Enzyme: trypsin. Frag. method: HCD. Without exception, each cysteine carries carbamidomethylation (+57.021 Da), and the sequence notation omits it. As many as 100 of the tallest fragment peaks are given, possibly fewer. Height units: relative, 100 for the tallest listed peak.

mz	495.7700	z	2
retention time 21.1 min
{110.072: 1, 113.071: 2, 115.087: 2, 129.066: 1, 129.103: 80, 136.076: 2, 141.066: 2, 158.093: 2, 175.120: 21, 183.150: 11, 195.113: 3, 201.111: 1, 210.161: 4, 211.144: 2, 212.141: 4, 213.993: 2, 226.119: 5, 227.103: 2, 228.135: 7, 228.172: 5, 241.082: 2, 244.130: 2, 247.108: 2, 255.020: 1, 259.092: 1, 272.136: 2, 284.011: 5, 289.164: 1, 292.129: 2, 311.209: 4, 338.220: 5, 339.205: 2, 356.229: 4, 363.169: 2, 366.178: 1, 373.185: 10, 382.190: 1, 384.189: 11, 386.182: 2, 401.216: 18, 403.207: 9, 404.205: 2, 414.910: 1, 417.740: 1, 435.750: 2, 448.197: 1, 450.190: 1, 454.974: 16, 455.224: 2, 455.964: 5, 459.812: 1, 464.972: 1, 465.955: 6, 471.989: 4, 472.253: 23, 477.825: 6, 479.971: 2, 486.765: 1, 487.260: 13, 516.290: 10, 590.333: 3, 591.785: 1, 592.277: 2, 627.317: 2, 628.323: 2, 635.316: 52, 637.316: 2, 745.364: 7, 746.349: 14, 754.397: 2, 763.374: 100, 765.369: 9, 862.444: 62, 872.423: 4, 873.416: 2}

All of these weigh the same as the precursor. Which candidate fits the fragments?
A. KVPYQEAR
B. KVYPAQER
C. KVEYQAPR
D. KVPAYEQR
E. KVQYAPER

E, namely KVQYAPER. Matches (b and y ions) = 5 for A, 5 for B, 5 for C, 5 for D and 10 for E.

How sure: fairly high
Peak annotations: imm(Y) at 136.076 | y1-NH3 at 158.093 | y1 at 175.120 | b2-H2O at 210.161 | b2-NH3 at 211.144 | int(PE) at 227.103 | int(VQ) at 228.135 | b2 at 228.172 | int(QY) at 292.129 | b3-H2O at 338.220 | b3-NH3 at 339.205 | b3 at 356.229 | int(QYA) at 363.169 | y6-H2O++ at 373.185 | y6++ at 382.190 | y3-NH3 at 384.189 | y3 at 401.216 | y4-NH3 at 455.224 | y4 at 472.253 | prec-H2O++ at 486.765 | prec-NH3++ at 487.260 | b5 at 590.333 | y5 at 635.316 | y6-H2O at 745.364 | y6-NH3 at 746.349 | y6 at 763.374 | y7 at 862.444